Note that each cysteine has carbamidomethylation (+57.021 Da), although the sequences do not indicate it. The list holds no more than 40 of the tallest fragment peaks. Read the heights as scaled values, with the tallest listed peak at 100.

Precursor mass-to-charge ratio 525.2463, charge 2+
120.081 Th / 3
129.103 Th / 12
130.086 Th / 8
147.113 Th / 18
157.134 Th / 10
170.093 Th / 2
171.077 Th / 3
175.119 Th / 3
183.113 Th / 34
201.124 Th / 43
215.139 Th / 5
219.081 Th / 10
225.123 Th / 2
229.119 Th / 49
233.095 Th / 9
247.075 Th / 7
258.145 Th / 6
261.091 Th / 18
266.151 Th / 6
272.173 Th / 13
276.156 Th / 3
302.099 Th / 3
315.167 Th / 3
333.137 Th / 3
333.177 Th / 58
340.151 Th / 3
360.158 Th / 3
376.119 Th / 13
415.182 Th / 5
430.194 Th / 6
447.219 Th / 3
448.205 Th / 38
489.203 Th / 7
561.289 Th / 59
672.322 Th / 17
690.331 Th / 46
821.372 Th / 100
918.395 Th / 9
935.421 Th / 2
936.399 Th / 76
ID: LDMEIDGQ[Deamidated]K, probability 99%
Monoisotopic mass: 1048.4747 Da | Precursor mass error: +3.2 ppm | Bonds covered: 8 of 8 | Protein's organism: Homo sapiens | Measured neutral mass: 1048.478 Da | Residues the ladder does not order: none
Annotated peaks:
ion	m/z
y1-H2O	129.103
y1-NH3	130.086
y1	147.113
a2	201.124
int. DM-CO	219.081
b2	229.119
int. ME-CO	233.095
int. DM	247.075
y2-H2O	258.145
int. ME	261.091
y2	276.156
int. DGQ[Deamidated]	302.099
y3-H2O	315.167
y3	333.177
b3	360.158
int. DME	376.119
int. EIDG	415.182
y4-H2O	430.194
y4	448.205
b4	489.203
y5	561.289
y6-H2O	672.322
y6	690.331
y7	821.372
y8-H2O	918.395
y8	936.399

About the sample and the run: Organism(s): Homo sapiens. The sample was digested using trypsin. Tandem mass spectra were obtained by HCD.